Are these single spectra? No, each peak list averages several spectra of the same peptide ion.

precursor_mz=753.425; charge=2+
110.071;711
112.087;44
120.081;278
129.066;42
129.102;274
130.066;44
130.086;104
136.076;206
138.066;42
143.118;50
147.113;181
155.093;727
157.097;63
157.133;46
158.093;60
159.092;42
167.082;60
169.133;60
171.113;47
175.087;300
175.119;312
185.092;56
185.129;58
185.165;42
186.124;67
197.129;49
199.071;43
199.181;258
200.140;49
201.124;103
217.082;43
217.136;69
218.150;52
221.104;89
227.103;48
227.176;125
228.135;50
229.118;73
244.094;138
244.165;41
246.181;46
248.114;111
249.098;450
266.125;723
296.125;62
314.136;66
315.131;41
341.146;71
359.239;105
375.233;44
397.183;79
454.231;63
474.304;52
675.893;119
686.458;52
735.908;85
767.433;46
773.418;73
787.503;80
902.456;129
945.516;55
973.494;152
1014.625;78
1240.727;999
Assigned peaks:
* 1240.727 = y11
* 266.125 = b2
* 110.071 = immonium H
* 249.098 = b2-17
* 175.119 = y1
* 244.094 = int EN
* 675.893 = y12-18^2
* 248.114 = b2-18
* 201.124 = int LS
* 787.503 = y7
* 1014.625 = y9
* 341.146 = int PEN
* 454.231 = int PENL
* 158.093 = y1-17
* 474.304 = y4
* 686.458 = y6
* 228.135 = int NL
* 200.140 = int NL-28
* 227.103 = int PE
* 375.233 = y3
* 112.087 = immonium R-17
Rank 1: HQPENLTLVVLSR
Posterior probability: 0.99
Modified residues: none; Monoisotopic mass: 1504.8362 Da; Explained intensity: 49%; Cleavages seen: 7 of 12; Protein: HTH-type transcriptional regulator MalT (malT, P06993); Location: 148-160; Taxon: Escherichia coli; Order taken from the database: H1-Q2, P3-E4, N5-L6, L8-V9, L11-S12

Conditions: This one is from Escherichia coli. Dissociation method: HCD.